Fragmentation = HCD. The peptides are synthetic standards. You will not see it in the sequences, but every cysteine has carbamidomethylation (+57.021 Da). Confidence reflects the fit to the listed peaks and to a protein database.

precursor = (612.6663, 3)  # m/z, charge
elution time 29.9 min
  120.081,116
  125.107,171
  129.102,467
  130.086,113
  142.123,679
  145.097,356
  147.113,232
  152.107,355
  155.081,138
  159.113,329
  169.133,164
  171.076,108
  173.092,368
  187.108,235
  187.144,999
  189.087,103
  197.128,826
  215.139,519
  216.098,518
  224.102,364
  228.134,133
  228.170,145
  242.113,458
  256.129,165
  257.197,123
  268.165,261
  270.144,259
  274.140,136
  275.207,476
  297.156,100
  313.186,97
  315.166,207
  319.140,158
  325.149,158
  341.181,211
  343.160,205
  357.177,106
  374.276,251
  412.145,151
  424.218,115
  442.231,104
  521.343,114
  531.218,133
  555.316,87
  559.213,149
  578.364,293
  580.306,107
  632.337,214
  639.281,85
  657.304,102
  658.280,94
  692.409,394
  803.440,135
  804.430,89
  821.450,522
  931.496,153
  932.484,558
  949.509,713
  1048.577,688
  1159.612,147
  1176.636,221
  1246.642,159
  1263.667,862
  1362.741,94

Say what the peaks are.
{"147.113": "y1+ +K", "275.207": "y2+ +K", "374.276": "y3+ +V", "521.343": "y4+ +F", "578.364": "y5+ +G", "692.409": "y6+ +N", "821.450": "y7+ +E", "949.509": "y8+ +Q", "1048.577": "y9+ +V", "1176.636": "y10+ +Q", "1263.667": "y11+ +S", "632.337": "y11++", "1362.741": "y12+ +V", "215.139": "b2+ +LT", "129.102": "y1-H2O+", "130.086": "y1-NH3+", "257.197": "y2-H2O+", "803.440": "y7-H2O+", "804.430": "y7-NH3+", "931.496": "y8-H2O+", "932.484": "y8-NH3+", "1159.612": "y10-NH3+", "580.306": "y10-NH3++", "1246.642": "y11-NH3+", "197.128": "b2-H2O+", "268.165": "b3-H2O+", "555.316": "b6-H2O+", "187.144": "a2+", "145.097": "int. TA-CO", "155.081": "int. TA-H2O", "159.113": "int. SV-CO", "171.076": "int. TS-H2O", "173.092": "int. TA", "187.108": "int. SV", "189.087": "int. TS", "216.098": "int. SQ", "228.134": "int. QV", "228.170": "int. VK", "256.129": "int. TAT-H2O", "274.140": "int. TAT", "297.156": "int. VSQ-H2O", "315.166": "int. VSQ", "319.140": "int. NGF", "357.177": "int. VQE", "120.081": "Imm-F"}

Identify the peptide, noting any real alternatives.
LTATSVSQVQENGFVKK (0.99)

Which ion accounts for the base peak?
The peak at m/z 187.144 is assigned to a2+, which represents the first 2 residues (LT), charge 1+, minus CO.

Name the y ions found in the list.
y1, y2, y3, y4, y5, y6, y7, y8, y9, y10, y11 and y12.

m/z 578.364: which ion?
The ion at m/z 578.364 is y5+, corresponding to the last 5 residues (GFVKK), charge 1+.